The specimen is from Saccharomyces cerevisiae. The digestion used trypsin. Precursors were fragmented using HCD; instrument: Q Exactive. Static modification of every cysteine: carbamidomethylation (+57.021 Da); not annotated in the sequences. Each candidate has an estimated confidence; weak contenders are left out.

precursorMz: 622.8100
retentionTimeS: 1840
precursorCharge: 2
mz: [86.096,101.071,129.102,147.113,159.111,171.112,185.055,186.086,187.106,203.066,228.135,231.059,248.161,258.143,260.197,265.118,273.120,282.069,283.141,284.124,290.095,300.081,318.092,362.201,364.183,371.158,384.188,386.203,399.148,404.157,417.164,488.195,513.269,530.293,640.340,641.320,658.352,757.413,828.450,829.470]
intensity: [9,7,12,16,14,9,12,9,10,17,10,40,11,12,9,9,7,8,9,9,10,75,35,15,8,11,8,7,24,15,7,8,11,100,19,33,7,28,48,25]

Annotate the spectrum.
147.11 = y1; 248.16 = y2; 362.20 = y3; 530.29 = y5; 658.35 = y6; 757.41 = y7; 828.45 = y8; 231.06 = b2; 318.09 = b3; 417.16 = b4; 488.20 = b5; 129.10 = y1-H2O; 513.27 = y5-NH3; 640.34 = y6-H2O; 641.32 = y6-NH3; 300.08 = b3-H2O; 399.15 = b4-H2O; 203.07 = a2; 290.10 = a3; 159.11 = internal-SV-CO; 171.11 = internal-VA; 186.09 = internal-AN; 187.11 = internal-SV; 228.14 = internal-VQ; 258.14 = internal-SVA; 283.14 = internal-PAN; 384.19 = internal-PANT; 101.07 = immonium Q

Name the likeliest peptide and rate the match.
DDSVAVQPANTK [confident]

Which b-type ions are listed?
b2, b3, b4 and b5.

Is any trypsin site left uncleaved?
Missed cleavages: none.